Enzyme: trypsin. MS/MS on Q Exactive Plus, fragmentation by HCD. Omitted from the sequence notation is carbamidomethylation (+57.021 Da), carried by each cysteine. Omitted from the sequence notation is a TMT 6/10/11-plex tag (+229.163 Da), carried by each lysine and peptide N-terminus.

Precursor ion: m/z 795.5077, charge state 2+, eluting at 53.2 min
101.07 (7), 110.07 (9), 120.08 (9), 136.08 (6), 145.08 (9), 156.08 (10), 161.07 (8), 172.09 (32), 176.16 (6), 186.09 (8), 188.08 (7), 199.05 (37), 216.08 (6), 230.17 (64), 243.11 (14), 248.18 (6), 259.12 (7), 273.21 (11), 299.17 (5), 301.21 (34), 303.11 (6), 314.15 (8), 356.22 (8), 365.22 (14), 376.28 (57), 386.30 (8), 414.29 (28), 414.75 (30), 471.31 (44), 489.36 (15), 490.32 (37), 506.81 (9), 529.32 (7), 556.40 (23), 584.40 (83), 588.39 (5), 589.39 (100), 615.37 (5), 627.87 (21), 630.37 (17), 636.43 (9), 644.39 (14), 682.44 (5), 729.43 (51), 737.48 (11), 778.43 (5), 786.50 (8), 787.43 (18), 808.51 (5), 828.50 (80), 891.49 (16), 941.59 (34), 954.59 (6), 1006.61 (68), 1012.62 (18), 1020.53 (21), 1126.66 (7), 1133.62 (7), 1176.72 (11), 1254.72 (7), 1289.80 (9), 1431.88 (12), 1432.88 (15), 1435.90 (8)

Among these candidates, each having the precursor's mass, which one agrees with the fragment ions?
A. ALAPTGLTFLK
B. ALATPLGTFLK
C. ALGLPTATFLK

Result: C, ALGLPTATFLK. Tally of matched b and y ions: 9 for A, 9 for B and 13 for C.

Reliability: 99%
Matched peaks: y1+ at 376.28, y2+ at 489.36, y3+ at 636.43, y4+ at 737.48, y5+ at 808.51, y7+ at 1006.61, y9+ at 1176.72, y10+ at 1289.80, b1+ at 301.21, b2+ at 414.29, b3+ at 471.31, b4+ at 584.40, b8+ at 954.59, a1+ at 273.21, a2+ at 386.30, a4+ at 556.40, prec-H2O++ at 786.50, imm. F at 120.08, intact tag at 230.17